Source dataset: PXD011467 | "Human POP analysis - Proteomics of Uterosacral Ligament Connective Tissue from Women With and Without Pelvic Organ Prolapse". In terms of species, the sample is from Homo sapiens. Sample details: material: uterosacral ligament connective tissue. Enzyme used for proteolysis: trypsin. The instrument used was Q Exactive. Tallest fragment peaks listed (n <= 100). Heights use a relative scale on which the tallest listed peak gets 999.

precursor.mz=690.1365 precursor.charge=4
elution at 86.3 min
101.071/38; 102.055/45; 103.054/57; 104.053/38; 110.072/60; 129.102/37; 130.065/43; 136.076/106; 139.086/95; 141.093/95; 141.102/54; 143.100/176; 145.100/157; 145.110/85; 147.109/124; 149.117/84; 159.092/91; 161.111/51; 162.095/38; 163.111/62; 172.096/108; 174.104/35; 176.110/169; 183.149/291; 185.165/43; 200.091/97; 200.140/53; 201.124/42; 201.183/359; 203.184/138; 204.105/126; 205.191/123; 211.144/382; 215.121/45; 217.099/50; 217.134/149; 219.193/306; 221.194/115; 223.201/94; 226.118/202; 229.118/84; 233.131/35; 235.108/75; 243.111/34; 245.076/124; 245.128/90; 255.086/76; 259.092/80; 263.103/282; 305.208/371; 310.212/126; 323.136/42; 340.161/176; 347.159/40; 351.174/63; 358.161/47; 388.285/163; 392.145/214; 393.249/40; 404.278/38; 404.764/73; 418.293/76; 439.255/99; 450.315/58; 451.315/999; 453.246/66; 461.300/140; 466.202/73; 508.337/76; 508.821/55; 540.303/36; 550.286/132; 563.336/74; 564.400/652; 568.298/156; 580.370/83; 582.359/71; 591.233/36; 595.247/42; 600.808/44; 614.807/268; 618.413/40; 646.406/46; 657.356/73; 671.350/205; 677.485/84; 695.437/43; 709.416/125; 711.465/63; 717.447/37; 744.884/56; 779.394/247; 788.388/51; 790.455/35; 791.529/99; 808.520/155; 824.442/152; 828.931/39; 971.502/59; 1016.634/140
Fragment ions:
mz,ion
102.055,imm. E
110.072,imm. H
226.118,internal GAP
358.161,internal DEL
404.764,y4^2
451.315,y1
550.286,b8^2
564.400,y2
614.807,b9^2
618.413,b3
671.350,b10^2
711.465,y3
744.884,b11^2
779.394,b12-18^2
788.388,b12^2
790.455,b5
808.520,y4
828.931,b13-18^2
Best match: [iTRAQ8plex]-TVIGDHGDELFSVFGAPFLK[iTRAQ8plex] [strong]
Mods: an iTRAQ 8-plex tag on the N-terminus and an iTRAQ 8-plex tag on K20
Molecular formula: C115[13C]14H197N29[15N]2O35
Precursor mass error: +6.2 ppm
Intensity explained: 29%
Bonds covered: 11 of 19
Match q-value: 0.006
Protein: Liver carboxylesterase 1 (CES1, P23141)
Species: Homo sapiens
Observed mass: 2756.517 Da